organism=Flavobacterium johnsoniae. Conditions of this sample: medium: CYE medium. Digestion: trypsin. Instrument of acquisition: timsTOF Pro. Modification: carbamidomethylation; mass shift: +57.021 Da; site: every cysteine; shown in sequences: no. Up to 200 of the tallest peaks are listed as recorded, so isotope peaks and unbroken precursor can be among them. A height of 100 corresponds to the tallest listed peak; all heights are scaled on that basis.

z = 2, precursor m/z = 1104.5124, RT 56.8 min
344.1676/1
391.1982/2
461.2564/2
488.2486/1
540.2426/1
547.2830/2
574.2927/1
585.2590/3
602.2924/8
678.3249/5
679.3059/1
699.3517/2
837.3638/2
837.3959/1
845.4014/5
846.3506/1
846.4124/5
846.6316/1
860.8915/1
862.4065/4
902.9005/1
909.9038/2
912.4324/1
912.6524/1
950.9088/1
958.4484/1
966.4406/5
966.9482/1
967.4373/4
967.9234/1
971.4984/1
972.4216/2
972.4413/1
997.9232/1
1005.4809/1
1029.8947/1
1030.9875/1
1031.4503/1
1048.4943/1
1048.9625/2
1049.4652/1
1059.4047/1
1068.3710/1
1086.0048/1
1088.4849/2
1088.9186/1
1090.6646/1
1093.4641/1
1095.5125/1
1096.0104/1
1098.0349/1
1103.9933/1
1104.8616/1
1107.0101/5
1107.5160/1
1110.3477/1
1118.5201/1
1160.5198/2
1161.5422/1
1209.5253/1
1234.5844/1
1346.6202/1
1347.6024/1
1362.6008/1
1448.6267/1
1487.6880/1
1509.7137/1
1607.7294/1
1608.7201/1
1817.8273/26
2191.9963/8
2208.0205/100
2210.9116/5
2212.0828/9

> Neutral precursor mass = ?
2207.010 Da. Working: subtract the proton mass 1.00728 from the m/z, then multiply by 2.

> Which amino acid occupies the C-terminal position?
It is lysine (K).

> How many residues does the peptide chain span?
The peptide has 19 residues.

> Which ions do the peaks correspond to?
[(547.28, "y5"), (678.32, "y6 +M"), (846.41, "y8 +PA"), (1160.52, "y11 +GEQ"), (1346.62, "y12 +W"), (860.89, "y15(2+) +NPY"), (1817.83, "y16 +P"), (966.44, "y17(2+) +N"), (391.20, "b3 +IYN"), (488.25, "b4 +P"), (602.29, "b5 +N"), (699.35, "b6 +P"), (862.41, "b7 +Y"), (1048.49, "b8 +W"), (1362.60, "b11 +GEQ"), (585.26, "b5-NH3"), (1031.45, "b8-NH3"), (1088.48, "b9-NH3"), (1095.51, "prec-H2O(2+)"), (2208.02, "prec"), (966.95, "y17(2+) 13C"), (1096.01, "prec-H2O(2+) 13C")]

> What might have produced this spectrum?
  IYNPNPYWGEQPAMSANQK: 99%

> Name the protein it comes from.
Outer membrane protein beta-barrel domain-containing protein (Fjoh_2498, A5FGZ4), residues 166 to 184.